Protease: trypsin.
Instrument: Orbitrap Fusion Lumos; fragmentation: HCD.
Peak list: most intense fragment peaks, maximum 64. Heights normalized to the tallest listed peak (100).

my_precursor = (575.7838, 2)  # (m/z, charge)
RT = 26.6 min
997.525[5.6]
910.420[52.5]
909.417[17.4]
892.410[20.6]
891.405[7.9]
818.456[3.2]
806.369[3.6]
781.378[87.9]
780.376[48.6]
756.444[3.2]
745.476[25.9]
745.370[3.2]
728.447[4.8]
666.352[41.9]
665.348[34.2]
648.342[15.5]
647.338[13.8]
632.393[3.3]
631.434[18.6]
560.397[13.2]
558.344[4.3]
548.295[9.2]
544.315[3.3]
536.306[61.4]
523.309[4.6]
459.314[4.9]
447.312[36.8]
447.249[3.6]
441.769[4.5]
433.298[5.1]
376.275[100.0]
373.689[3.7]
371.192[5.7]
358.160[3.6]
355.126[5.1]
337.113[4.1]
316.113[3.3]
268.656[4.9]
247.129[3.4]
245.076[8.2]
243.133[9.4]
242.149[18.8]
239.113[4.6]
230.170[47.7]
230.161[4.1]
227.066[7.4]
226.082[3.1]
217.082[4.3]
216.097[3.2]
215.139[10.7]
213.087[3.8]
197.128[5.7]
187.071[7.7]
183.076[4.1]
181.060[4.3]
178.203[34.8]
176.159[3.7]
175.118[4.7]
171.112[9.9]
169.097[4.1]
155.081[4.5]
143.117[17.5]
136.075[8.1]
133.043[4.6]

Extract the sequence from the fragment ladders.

Since the precursor at m/z 575.7838 has charge 2+, its neutral mass is 1149.553 Da.

y series from the C-terminal end, starting value H2O + H+ (19.018):
y1 376.275: +357.257 = K(+229.16)
y2 536.306: +160.031 = C(+57.02)
y3 665.348: +129.042 = E
y4 780.376: +115.028 = D
y5 909.417: +129.041 = E
From the last y ion to the whole peptide (MH+): 241.14 = a gap consistent with L/I + Q

Take a proton (1.007) as the start and read the b series from the N-terminus:
b 242.149: +241.142 = a gap consistent with L/I + Q
b 371.192: +129.043 = E

These steps get as far as [gap 241.142]EDEC(cam)K(tmt), leaving the gaps open.

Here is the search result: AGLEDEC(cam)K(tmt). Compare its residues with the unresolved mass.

241.142: AGL, 241.143 by calculation
Whole peptide: calculated 1149.554 Da, measured 1149.553.

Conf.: 0.99
Ions assigned: 376.275: y1+; 536.306: y2+; 665.348: y3+; 780.376: y4+; 909.417: y5+; 242.149: b3+; 371.192: b4+; 647.338: y3-H2O+; 891.405: y5-H2O+; 358.160: internal LED; 133.043: Imm-C(cam); 230.170: intact tag